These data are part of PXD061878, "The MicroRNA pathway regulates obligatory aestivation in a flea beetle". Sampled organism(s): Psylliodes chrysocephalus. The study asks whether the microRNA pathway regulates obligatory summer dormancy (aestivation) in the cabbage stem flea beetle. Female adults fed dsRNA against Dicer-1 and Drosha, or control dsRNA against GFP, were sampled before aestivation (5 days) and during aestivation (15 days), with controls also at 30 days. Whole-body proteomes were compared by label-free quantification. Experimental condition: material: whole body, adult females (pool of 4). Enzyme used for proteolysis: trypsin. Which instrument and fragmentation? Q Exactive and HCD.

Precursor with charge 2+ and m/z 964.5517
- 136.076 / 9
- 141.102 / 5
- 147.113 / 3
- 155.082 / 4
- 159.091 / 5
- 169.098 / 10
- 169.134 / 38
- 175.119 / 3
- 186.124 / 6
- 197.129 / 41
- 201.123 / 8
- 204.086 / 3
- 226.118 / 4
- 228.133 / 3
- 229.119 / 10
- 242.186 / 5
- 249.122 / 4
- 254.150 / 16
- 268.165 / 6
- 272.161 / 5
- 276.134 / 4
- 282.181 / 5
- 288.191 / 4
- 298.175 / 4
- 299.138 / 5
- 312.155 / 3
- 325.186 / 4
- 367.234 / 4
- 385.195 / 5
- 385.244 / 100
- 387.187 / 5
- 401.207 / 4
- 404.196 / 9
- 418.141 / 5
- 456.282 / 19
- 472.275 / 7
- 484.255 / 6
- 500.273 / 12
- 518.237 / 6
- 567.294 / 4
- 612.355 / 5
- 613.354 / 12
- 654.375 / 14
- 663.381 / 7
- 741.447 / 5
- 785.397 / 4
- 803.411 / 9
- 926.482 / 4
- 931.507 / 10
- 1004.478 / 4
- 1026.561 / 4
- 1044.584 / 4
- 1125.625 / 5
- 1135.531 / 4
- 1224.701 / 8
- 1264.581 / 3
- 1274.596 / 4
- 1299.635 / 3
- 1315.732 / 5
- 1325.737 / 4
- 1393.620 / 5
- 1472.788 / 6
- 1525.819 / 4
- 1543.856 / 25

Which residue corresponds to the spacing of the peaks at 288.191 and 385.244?
The gap amounts to 97.053; the matching residue is proline (P) at residue mass 97.053.

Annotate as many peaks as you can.
mz,ion
141.102,internal AP-CO
155.082,internal PG
169.098,internal AP
169.134,internal PV-CO
197.129,internal PV
201.123,a2+
229.119,b2+
242.186,internal LK
249.122,internal TF
254.150,internal PVG
268.165,internal APV
272.161,internal TGI
288.191,y3+
312.155,b3-H2O+
325.186,internal APVG
367.234,y4-H2O+
385.244,y4+
387.187,b4+
456.282,y5+
472.275,a5+
484.255,internal PGMVV
500.273,b5+
613.354,b6+
654.375,b13-H2O++
663.381,b13++
741.447,b7+
1026.561,b10+
1125.625,b11+
1224.701,b12+
1315.732,y13+
1325.737,b13+
1543.856,b15+

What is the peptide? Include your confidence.
VETGILKPGMVVTFAPVGL
Estimated confidence: 99%

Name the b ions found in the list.
b2, b4, b5, b6, b7, b10, b11, b12, b13 and b15.

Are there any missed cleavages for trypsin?
No.

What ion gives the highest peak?
That's y4+ at m/z 385.244, in other words the last 4 residues (PVGL), charge 1+.